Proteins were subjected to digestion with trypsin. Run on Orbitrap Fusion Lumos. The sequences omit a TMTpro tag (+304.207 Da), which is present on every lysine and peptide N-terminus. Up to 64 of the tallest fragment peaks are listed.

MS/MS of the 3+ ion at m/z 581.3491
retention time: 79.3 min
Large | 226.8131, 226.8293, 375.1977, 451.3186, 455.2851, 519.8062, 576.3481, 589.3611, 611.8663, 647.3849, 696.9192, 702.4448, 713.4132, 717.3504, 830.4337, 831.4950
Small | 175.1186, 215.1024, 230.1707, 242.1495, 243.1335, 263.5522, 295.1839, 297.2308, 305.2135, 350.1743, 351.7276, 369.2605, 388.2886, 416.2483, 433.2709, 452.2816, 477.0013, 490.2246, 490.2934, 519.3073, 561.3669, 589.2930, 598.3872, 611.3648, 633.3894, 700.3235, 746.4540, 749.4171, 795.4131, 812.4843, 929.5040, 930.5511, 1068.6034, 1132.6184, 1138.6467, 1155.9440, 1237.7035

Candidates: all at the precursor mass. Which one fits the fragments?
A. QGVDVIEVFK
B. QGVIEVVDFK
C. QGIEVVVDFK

Answer: B, QGVIEVVDFK. Count the b and y ions that match: 5 for A, 10 for B and 8 for C.

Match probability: 99%
Fragment assignments: {"b3": 589.3611, "b5": 831.4950, "y1": 451.3186, "y3": 713.4132, "b4": 702.4448, "y2": 598.3872, "b2": 490.2934, "y4": 812.4843, "b6": 930.5511, "a3": 561.3669, "b1": 433.2709, "whole tag": 305.2135}
Likely co-fragmented peptide: KGDEIAAVVLQVDAER (4+, m/z 581.09): y1 175.1186, y3 375.1977, y4 490.2246, y5 589.2930, y6 717.3504, y7 830.4337, y8 929.5040